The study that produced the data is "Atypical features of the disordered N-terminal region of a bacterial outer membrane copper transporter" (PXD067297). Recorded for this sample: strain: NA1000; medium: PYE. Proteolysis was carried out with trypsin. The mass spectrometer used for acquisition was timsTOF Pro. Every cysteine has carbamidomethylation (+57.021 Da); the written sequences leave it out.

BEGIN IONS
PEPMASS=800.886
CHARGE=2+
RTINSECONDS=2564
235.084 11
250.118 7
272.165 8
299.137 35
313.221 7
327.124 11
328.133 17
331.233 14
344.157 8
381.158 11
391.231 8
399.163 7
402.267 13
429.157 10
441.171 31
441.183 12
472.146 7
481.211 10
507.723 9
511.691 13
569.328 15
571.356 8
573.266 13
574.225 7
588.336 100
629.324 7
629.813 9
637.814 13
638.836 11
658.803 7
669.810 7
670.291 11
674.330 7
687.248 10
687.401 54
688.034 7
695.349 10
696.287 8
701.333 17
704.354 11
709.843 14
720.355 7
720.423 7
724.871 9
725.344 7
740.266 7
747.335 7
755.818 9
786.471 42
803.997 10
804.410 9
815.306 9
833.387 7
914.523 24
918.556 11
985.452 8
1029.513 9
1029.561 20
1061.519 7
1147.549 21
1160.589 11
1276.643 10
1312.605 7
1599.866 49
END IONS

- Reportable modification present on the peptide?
  Yes, it is modified: deamidation on Q10.

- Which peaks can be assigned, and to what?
  y3 331.233
y4 402.267
y6 588.336
y7 687.401
y8 786.471
y9 914.523
y10 1029.561
y11 1160.589
y12++ 637.814
b3 441.171
b5 687.248
b6 815.306
y3-H2O 313.221
a2 299.137

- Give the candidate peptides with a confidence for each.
  YYNMDQVVGQ(deam)ALAK, probability 98%